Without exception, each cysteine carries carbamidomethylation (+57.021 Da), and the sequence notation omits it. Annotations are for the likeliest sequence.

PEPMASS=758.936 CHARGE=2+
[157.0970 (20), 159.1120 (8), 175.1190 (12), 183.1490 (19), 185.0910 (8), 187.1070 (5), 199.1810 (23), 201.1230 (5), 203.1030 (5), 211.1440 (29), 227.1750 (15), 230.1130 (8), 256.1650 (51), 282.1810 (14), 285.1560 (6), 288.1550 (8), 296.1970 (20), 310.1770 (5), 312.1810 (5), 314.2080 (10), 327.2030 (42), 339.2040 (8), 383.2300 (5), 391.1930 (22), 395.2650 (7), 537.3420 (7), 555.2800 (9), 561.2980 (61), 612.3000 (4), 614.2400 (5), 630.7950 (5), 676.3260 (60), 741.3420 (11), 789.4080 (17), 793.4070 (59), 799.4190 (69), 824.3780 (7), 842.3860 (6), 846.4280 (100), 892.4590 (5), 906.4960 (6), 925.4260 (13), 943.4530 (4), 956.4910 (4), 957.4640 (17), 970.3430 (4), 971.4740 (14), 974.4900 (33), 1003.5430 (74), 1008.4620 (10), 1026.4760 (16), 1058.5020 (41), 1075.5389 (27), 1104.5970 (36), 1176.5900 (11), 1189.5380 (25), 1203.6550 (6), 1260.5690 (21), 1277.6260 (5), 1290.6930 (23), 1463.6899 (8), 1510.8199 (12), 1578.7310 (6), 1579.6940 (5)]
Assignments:
  793.41 y7
  906.50 y8
  1003.54 y9
  1104.60 y10
  1203.66 y11
  1290.69 y12
  227.18 b2
  314.21 b3
  296.20 b3-H2O
  395.27 b4-H2O
  199.18 a2
  288.16 internal-SVT
ID: LLSVTPIPEGYSIK [fairly confident]
Molecular formula: C71H117N15O21
Cleavages seen: 6 of 13
Protein match: Adipose-secreted signaling protein (Adissp, Q4KM45)
Protein positions: 92-105
Protein's organism: Rattus norvegicus
Measured neutral mass: 1515.857 Da

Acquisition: Organism: Rattus norvegicus. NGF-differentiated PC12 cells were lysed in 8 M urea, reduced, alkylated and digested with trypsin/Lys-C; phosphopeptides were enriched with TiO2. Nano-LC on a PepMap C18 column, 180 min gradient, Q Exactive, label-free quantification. Enzyme used for proteolysis: trypsin. The measurements were made on Q Exactive.